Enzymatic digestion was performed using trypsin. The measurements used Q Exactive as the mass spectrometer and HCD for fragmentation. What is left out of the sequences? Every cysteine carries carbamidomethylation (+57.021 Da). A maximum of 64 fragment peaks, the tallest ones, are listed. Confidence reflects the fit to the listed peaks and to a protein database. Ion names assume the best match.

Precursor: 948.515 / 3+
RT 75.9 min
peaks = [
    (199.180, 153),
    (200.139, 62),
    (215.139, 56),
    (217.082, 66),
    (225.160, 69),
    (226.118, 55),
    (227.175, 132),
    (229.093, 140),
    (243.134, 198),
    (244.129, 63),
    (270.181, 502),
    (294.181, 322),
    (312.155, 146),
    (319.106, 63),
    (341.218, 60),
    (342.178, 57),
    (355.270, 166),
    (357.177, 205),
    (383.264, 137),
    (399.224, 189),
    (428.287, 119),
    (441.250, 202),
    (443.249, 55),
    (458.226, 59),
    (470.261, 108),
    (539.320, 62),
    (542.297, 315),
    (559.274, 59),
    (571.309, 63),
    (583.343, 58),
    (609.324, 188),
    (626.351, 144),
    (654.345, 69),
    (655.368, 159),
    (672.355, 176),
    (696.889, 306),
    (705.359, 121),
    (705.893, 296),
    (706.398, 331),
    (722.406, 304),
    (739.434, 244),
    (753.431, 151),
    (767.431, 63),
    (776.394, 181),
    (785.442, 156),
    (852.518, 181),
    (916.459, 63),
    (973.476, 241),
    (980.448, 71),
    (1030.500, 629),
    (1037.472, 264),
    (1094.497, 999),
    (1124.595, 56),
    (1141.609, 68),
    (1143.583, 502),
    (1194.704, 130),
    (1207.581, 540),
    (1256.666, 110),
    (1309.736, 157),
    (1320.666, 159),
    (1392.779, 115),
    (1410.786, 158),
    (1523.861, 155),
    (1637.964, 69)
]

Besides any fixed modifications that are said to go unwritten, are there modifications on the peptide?
Affirmative: oxidation on M20.

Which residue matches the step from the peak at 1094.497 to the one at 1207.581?
The step is 113.084; leucine or isoleucine (L/I) has residue mass 113.084 and matches it.

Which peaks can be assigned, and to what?
294.181 [y2 +FK]; 441.250 [y3 +F]; 542.297 [y4 +T]; 705.359 [y5 +Y]; 776.394 [y6 +A]; 980.448 [y8 +GM[Oxidation]]; 1037.472 [y9 +G]; 1094.497 [y10 +G]; 1207.581 [y11 +I]; 1320.666 [y12 +I]; 270.181 [b3 +IGV]; 383.264 [b4 +I]; 626.351 [b6 +EN]; 739.434 [b7 +L]; 852.518 [b8 +I]; 1194.704 [b11 +DKV]; 1309.736 [b12 +D]; 655.368 [b12(2+)]; 1410.786 [b13 +T]; 705.893 [b13(2+)]; 1523.861 [b14 +L]; 916.459 [y8-CH4SO]; 973.476 [y9-CH4SO]; 1030.500 [y10-CH4SO]; 1143.583 [y11-CH4SO]; 1256.666 [y12-CH4SO]; 609.324 [b6-NH3]; 722.406 [b7-NH3]; 539.320 [b10-H2O(2+)]; 1392.779 [b13-H2O]; 696.889 [b13-H2O(2+)]; 753.431 [b14-H2O(2+)]; 355.270 [a4]; 199.180 [int. LI-CO]; 215.139 [int. TL]; 217.082 [int. DT]; 227.175 [int. LI]; 243.134 [int. IE]; 244.129 [int. DK]; 319.106 [int. GGGM[Oxidation]]; 341.218 [int. NLI]; 357.177 [int. IEN]; 399.224 [int. GVIE]; 443.249 [int. DTLI]; 458.226 [int. DKVD]; 470.261 [int. IENL]; 706.398 [b13(2+) M+1]

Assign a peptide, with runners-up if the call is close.
* IGVIENLIDKVDTLIIGGGM[Oxidation]AYTFFK [99%]